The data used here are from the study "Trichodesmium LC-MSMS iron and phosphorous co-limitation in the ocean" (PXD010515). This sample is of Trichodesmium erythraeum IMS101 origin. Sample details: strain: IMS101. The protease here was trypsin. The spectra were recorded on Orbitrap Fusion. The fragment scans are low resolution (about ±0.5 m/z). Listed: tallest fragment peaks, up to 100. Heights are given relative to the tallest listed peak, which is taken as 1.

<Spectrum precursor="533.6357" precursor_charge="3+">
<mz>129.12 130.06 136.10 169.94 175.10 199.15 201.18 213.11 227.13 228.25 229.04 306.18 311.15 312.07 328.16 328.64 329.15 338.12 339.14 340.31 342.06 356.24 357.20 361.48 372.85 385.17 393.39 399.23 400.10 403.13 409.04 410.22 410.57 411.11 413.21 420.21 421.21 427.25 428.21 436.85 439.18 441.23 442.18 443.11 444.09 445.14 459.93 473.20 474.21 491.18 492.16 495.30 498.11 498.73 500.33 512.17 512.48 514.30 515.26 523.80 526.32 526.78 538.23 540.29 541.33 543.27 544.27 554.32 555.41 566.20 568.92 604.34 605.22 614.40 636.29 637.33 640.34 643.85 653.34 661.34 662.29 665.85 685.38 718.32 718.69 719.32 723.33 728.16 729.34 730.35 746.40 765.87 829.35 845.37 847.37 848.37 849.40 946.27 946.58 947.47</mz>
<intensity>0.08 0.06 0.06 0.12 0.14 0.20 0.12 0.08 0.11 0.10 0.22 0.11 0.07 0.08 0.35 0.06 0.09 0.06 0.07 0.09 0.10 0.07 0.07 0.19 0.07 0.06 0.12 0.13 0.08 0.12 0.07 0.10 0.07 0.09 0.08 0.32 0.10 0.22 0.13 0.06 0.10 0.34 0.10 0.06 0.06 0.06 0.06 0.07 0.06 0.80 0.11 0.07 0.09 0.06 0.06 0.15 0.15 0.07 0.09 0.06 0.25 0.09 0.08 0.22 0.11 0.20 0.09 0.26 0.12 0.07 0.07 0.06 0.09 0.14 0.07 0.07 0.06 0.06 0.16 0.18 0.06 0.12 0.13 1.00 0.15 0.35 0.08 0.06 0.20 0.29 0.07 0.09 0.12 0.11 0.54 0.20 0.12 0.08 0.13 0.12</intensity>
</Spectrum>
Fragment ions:
* 175.10 = y1
* 199.15 = a2
* 227.13 = b2
* 306.18 = y2
* 403.13 = y3-NH3
* 413.21 = a4
* 420.21 = y3
* 421.21 = y3 M+1
* 441.23 = b4 or b8²⁺
* 473.20 = y4-H2O
* 491.18 = y4
* 492.16 = y4 M+1
* 526.32 = a5
* 554.32 = b5
* 555.41 = b5 M+1
* 604.34 = y5
* 653.34 = b6
* 661.34 = y6
* 662.29 = y6 M+1
* 718.32 = y7
* 847.37 = y8
* 848.37 = y8 M+1
* 946.58 = y9
Peptide call: LIVDLVVEGGLANMR - almost certain, 99%
Molecular formula: C70H123N19O21S | Monoisotopic mass: 1597.8862 Da | Share of listed intensity explained: 40% | Neutral mass: 1597.885 Da | Order taken from the database: V3-L5